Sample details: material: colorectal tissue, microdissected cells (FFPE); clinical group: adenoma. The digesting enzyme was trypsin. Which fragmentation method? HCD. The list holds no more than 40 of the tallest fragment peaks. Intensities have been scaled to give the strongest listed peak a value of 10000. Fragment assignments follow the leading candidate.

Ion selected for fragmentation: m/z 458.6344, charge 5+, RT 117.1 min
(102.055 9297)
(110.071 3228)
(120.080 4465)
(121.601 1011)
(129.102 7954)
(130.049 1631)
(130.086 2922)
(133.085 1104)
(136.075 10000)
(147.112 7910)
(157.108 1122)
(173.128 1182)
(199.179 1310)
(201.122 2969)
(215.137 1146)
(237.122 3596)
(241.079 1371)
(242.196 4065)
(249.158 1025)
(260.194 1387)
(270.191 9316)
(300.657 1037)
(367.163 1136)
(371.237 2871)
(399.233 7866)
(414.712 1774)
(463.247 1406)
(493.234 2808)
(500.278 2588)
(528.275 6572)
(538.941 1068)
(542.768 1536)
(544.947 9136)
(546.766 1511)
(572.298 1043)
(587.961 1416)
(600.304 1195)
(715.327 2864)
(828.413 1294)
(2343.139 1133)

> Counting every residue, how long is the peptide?
Length: 19 residues.

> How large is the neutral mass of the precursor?
The m/z less the proton mass (1.00728), all multiplied by 5, is 2288.136 Da.

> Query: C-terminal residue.
Lysine [K].

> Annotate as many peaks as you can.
[(147.112, "y1 +K"), (463.247, "y4 +STQ"), (600.304, "y5 +H"), (300.657, "y5++"), (715.327, "y6 +D"), (828.413, "y7 +L"), (414.712, "y7++"), (546.766, "y9++ +TY"), (544.947, "y14+++"), (587.961, "y15+++ +E"), (270.191, "b2 +RL"), (399.233, "b3 +E"), (528.275, "b4 +E"), (493.234, "b8++"), (542.768, "b9++ +V"), (129.102, "y1-H2O"), (130.086, "y1-NH3"), (242.196, "a2"), (371.237, "a3"), (500.278, "a4"), (215.137, "int(IT)"), (102.055, "imm. E"), (110.071, "imm. H"), (136.075, "imm. Y")]

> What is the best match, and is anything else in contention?
RLEEEGDRVITYLDHSTQK (prob. 99%)

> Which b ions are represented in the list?
b2, b3, b4, b8 and b9.

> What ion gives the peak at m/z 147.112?
Peak at m/z 147.112, assigned y1: the last residue (K), charge 1+.

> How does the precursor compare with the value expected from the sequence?
We calculate m/z 458.6352, so the error is -1.8 ppm.

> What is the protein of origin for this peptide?
Cullin-4A (CUL4A, Q13619), residues 266 to 284.